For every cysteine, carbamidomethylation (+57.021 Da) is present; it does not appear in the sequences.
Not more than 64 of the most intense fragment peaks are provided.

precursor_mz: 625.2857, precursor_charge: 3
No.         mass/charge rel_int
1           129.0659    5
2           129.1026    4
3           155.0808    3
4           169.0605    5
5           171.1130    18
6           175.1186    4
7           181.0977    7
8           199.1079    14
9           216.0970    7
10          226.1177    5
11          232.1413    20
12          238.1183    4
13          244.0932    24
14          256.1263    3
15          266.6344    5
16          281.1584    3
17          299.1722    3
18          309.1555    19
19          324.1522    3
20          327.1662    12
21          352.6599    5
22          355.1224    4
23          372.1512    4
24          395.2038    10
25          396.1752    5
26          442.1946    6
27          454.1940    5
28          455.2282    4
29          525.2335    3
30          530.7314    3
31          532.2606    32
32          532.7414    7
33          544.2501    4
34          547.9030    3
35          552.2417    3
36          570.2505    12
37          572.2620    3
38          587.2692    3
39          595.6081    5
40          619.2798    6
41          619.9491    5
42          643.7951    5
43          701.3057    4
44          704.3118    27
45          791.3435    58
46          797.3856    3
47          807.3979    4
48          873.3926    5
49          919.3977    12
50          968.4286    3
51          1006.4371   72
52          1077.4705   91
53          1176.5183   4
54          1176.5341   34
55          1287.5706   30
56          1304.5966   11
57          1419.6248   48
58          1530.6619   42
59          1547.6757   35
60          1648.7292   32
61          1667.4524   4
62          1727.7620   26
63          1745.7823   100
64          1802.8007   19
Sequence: AGPTQDQVASQSGDHYGR (0.99)
Modifications: none
Chemical formula: C76H116N26O30
Calculated monoisotopic mass: 1872.8351 Da
Matched intensity: 92%
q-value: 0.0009
Organism: Nematostella vectensis
Measured neutral mass: 1872.835 Da
Specificity: one end was not made by the enzyme
Ion assignments: y16+ at 1745.78 | y10+ at 1077.47 | y9+ at 1006.44 | y7+ at 791.34 | y13+ at 1419.62 | y14-NH3+ at 1530.66 | y14+ at 1547.68 | y11+ at 1176.53 | y15+ at 1648.73 | y4+ at 532.26 | y12-NH3+ at 1287.57 | y6+ at 704.31 | y16-H2O+ at 1727.76 | internal-QD at 244.09 | y2+ at 232.14 | b4-H2O+ at 309.16 | y17+ at 1802.80 | internal-VA at 171.11 | internal-PT at 199.11 | b4+ at 327.17 | b6+ at 570.25 | y8+ at 919.40 | y12+ at 1304.60 | y3+ at 395.20 | internal-PT-H2O at 181.10 | internal-SQ at 216.10 | internal-PTQD at 442.19 | precursor-H2O+++ at 619.28 | y6++ at 352.66 | b2+ at 129.07 | y4++ at 266.63 | y12-H2O++ at 643.80 | y16++ at 873.39 | b3+ at 226.12 | y7++ at 396.18 | b5+ at 455.23 | internal-QDQ at 372.15 | y1+ at 175.12 | y13-H2O++ at 701.31 | b6-H2O+ at 552.24 | b8+ at 797.39 | y10-NH3++ at 530.73 | internal-GP at 155.08 | a4+ at 299.17 | y5++ at 324.15

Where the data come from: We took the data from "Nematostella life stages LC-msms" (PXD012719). Organism of origin: Nematostella vectensis. Peptides were generated by digestion with trypsin. Spectra were acquired on Q Exactive. Processing: isotope clusters collapsed and converted to charge 1; other peaks left as measured.